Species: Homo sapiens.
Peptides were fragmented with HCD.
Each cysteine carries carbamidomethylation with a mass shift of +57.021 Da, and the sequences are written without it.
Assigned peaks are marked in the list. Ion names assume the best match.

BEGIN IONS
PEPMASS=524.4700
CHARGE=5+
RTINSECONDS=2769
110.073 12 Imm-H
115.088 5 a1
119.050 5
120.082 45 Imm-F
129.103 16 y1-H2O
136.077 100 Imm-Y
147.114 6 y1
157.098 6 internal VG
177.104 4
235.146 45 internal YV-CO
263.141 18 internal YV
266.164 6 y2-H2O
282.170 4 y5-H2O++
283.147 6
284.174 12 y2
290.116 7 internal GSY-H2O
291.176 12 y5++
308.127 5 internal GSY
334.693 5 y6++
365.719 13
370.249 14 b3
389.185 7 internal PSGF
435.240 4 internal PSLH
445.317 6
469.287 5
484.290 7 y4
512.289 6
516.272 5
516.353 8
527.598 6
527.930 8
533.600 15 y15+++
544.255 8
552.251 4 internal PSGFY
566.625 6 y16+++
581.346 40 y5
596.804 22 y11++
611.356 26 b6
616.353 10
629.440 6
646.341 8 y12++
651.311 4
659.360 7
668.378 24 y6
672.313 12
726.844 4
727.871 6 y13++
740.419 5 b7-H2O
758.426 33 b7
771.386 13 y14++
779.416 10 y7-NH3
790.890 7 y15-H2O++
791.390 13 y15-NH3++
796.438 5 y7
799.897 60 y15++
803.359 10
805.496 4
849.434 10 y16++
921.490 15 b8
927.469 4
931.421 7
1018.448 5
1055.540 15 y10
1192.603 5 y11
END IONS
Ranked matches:
#1 [+43.0058]-VKVPSGFYVGSYVHGAMQSPSLHK, high, 90%
Modified residues: carbamylation on the N-terminus
Theoretical neutral mass: 2617.3111 Da
Mass error: +0.9 ppm
Source protein: Elongation factor Ts, mitochondrial (TSFM, P43897)
Residues: 205-228
Precursor neutral mass: 2617.314 Da
Stretches of unproven order: V1-V3, P4-G6, G15-M17, S21-L22